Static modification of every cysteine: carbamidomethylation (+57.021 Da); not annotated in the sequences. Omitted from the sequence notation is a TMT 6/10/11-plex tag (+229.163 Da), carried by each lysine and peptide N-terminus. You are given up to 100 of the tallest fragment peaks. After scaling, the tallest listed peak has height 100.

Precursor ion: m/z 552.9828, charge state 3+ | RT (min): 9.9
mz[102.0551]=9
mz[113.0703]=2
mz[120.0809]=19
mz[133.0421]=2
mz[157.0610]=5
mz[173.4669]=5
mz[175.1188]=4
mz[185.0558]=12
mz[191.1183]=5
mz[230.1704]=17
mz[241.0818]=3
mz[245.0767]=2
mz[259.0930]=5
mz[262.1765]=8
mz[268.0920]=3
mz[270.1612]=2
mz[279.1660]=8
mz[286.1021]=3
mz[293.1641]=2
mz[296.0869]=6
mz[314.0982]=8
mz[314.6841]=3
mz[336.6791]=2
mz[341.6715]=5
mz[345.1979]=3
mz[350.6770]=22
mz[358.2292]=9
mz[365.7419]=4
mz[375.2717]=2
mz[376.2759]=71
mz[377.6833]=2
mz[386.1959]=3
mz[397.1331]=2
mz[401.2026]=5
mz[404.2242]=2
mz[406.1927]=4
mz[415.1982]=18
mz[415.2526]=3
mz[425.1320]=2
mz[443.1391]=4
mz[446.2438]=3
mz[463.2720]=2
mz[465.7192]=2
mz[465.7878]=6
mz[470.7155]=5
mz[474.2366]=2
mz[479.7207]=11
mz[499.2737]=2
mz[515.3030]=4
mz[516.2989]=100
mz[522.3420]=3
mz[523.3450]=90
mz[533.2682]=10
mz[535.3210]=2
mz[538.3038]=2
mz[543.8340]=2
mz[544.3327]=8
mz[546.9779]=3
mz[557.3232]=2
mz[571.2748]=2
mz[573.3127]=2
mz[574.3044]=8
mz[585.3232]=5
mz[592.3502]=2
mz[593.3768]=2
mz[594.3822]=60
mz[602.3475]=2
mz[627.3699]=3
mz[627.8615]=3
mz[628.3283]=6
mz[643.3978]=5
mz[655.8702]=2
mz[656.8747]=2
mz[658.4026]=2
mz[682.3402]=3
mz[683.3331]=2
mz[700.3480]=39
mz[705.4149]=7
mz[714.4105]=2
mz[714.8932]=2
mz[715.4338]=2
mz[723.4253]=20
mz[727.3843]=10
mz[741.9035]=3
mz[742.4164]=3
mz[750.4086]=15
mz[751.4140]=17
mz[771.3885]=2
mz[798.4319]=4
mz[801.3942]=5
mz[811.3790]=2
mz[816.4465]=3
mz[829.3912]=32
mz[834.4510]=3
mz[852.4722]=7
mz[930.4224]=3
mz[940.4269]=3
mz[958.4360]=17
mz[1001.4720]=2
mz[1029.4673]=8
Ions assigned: 175.1188 (y1) | 404.2242 (y4) | 533.2682 (y5) | 727.3843 (y7) | 592.3502 (y9(2+)) | 656.8747 (y10(2+)) | 345.1979 (b1) | 474.2366 (b2) | 573.3127 (b3) | 465.7878 (b4(2+)) | 627.3699 (b7(2+)) | 655.8702 (b8(2+)) | 741.9035 (b10(2+)) | 446.2438 (a2) | 546.9779 (parent-H2O(3+)) | 102.0551 (immonium E) | 230.1704 (intact tag)
Candidate: DEVKPPEGTAR
Posterior probability: 90%
PTMs: only the fixed ones
Theoretical neutral mass: 1655.9248 Da
Error: +1.0 ppm
Explained intensity: 9%
Neutral mass: 1655.927 Da

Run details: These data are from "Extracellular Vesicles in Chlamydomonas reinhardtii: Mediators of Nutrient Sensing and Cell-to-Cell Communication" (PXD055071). The biological source of the sample is Chlamydomonas reinhardtii. Conditions of this sample: material: extracellular vesicles from culture medium. Enzyme used for proteolysis: trypsin. For these measurements the instrument was Orbitrap Fusion and fragmentation was done by HCD.